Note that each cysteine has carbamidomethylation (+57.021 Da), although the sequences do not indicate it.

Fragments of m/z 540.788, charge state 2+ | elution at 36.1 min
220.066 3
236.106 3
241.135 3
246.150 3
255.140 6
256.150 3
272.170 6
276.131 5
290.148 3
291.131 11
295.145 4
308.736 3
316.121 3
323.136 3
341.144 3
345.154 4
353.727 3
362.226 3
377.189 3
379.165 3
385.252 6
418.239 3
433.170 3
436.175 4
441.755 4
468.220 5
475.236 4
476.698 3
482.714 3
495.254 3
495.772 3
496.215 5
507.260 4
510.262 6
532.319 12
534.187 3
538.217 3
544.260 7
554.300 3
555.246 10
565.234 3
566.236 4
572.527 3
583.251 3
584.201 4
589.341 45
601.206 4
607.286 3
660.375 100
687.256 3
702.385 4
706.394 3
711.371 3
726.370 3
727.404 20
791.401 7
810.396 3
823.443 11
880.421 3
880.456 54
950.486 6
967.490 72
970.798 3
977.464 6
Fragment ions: 272.170: y2, 385.252: y3, 532.319: y4, 589.341: y5, 660.375: y6, 823.443: y7, 880.456: y8, 967.490: y9, 255.140: y2-NH3, 475.236: y9-H2O^2+, 791.401: b8-H2O, 276.131: internal AGF
Leading candidate: ISGYAGFIPR
Estimated confidence: 99%
Share of listed intensity explained: 61%; Backbone bonds with an ion: 8 of 9; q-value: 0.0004; Precursor neutral mass: 1079.561 Da

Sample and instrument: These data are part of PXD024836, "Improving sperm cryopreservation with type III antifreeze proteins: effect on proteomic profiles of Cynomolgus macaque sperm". Experimental condition: organism: Macaca fascicularis; material: sperm. Digestion was done with trypsin. Which instrument? timsTOF Pro.